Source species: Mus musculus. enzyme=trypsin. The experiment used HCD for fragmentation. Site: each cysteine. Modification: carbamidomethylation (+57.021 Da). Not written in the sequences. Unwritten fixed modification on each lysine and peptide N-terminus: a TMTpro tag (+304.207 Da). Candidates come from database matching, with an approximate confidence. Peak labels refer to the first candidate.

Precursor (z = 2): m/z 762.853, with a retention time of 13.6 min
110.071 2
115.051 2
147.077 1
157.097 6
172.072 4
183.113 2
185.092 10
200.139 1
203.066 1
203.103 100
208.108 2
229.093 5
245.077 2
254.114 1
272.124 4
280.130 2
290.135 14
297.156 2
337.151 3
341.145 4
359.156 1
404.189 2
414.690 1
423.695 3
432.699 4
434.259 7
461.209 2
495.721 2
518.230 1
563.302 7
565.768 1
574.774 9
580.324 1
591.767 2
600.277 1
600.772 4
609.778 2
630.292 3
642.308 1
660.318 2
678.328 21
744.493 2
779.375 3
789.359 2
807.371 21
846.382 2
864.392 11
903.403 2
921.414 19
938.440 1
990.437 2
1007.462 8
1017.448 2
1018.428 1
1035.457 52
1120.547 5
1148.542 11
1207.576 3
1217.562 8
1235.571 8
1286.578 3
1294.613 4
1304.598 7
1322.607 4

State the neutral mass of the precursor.
(m/z − 1.00728) × 2 = 1523.691 Da.

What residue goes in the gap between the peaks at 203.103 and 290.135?
The step is 87.032; serine (S) has residue mass 87.032 and matches it.

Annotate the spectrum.
y2 203.103, y3 290.135, b1 434.259, b2 563.302, b3 678.328, b4 807.371, b5 864.392, b6 921.414, b7 1035.457, b8 1148.542, b9 1235.571, b10 1322.607, y2-H2O 185.092, y3-H2O 272.124, y4-H2O 359.156, b3-H2O 660.318, b4-H2O 789.359, b5-H2O 846.382, b6-H2O 903.403, b7-H2O 1017.448, b7-NH3 1018.428, b9-H2O 1217.562, b10-H2O 1304.598, a4 779.375, a7 1007.462, a8 1120.547, a9 1207.576, a10 1294.613, internal-GG 115.051, internal-GN 172.072, internal-GGN 229.093, internal-ED 245.077

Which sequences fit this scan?
  EEDEGGNLSSPS, probability 99%

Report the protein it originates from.
Tubby-related protein 3 (Tulp3, O88413), residues 158 to 169.

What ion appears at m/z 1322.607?
m/z 1322.607 corresponds to b10, i.e. the first 10 residues (EEDEGGNLSS), charge 1+.

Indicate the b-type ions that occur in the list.
b1, b2, b3, b4, b5, b6, b7, b8, b9 and b10.